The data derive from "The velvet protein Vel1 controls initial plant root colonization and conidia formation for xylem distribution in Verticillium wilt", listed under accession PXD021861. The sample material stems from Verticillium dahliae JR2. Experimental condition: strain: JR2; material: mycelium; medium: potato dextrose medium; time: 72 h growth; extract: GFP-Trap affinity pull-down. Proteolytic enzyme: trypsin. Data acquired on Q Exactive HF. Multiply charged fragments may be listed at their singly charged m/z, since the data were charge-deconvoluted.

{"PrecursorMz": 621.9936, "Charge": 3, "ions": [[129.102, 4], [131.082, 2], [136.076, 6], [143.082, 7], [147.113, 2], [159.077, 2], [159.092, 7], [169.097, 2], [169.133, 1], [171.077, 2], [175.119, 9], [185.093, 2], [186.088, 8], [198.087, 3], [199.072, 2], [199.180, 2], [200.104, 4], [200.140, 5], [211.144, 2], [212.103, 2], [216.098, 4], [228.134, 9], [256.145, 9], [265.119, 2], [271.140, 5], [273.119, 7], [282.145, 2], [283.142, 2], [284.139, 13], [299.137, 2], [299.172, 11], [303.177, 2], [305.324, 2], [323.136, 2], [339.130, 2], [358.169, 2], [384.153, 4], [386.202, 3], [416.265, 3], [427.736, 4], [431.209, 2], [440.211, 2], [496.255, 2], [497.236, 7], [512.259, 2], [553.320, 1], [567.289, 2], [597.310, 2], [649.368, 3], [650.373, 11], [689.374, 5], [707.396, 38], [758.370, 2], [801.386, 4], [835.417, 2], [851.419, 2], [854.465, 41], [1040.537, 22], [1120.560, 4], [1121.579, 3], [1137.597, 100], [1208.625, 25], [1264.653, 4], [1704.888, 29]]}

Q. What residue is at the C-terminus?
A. That is arginine (R).

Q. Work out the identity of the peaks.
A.
int(SA-CO) 131.082
b2+ 143.082
int(SA) 159.077
immonium W 159.092
int(AP) 169.097
y1+ 175.119
int(AN) 186.088
int(QS-H2O) 198.087
int(AQ) 200.104
int(NL-CO) 200.140
int(QS) 216.098
int(NL) 228.134
int(PW-CO) 256.145
b3+ 271.140
int(SAN) 273.119
int(PW) 284.139
int(ANL) 299.172
y2+ 303.177
b4+ 358.169
int(SANL) 386.202
y3+ 416.265
y7++ 427.736
int(PWF) 431.209
y8-NH3++ 512.259
y4+ 553.320
y5+ 650.373
y6+ 707.396
y7+ 854.465
y8+ 1040.537
y9-NH3+ 1120.560
y9+ 1137.597
y10+ 1208.625

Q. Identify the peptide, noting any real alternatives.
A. AAQSANLAPWFGPHLQR
Reliability: 99%

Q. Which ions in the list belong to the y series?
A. y1, y2, y3, y4, y5, y6, y7, y8, y9 and y10.

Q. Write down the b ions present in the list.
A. b2, b3 and b4.